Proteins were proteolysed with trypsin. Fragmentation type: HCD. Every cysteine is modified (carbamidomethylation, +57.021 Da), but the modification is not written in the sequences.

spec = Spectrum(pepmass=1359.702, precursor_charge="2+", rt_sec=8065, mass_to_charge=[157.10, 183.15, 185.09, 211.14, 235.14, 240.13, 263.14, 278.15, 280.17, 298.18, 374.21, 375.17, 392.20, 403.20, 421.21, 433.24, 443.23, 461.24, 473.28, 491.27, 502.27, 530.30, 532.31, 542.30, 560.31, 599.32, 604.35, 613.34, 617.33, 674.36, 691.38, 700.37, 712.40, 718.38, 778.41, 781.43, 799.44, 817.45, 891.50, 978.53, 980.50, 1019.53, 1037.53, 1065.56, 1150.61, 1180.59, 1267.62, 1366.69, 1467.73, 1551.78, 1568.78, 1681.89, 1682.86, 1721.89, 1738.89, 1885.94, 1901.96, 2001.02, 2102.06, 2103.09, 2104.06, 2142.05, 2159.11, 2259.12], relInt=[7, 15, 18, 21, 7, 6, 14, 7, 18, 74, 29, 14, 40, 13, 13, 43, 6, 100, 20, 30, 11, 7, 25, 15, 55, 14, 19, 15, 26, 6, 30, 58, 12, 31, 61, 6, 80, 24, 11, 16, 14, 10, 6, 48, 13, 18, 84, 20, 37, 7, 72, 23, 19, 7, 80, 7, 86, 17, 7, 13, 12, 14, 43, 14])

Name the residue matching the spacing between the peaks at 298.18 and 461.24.
The spacing of 163.06 matches tyrosine (Y), whose residue mass is 163.06.

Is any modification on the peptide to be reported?
No, there is none to report.

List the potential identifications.
SPIYVGTVYGITTVSDSSISSLVNMK
Estimated probability: 99%

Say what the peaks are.
y2+ 278.15
y3+ 392.20
y4+ 491.27
y5+ 604.35
y6+ 691.38
y7+ 778.41
y8+ 891.50
y9+ 978.53
y10+ 1065.56
y11+ 1180.59
y12+ 1267.62
y13+ 1366.69
y14+ 1467.73
y15+ 1568.78
y17+ 1738.89
y18+ 1901.96
y19+ 2001.02
y20+ 2102.06
y21+ 2159.11
b2+ 185.09
b3+ 298.18
b4+ 461.24
b5+ 560.31
b6+ 617.33
b7+ 718.38
b8+ 817.45
b9+ 980.50
b10+ 1037.53
b11+ 1150.61
y3-NH3+ 375.17
y6-NH3+ 674.36
y21-NH3+ 2142.05
b3-H2O+ 280.17
b4-H2O+ 443.23
b5-H2O+ 542.30
b6-H2O+ 599.32
b7-H2O+ 700.37
b8-H2O+ 799.44
b10-H2O+ 1019.53
a2+ 157.10
a4+ 433.24
a5+ 532.31
int. PI-CO 183.15
int. PI 211.14
int. YV-CO 235.14
int. YV 263.14
int. PIY 374.21
int. YVGT 421.21
int. PIYV 473.28
int. PIYVG 530.30

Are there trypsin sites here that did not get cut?
Count: 0.

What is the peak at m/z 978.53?
Peak at m/z 978.53, assigned y9+: the last 9 residues (SISSLVNMK), charge 1+.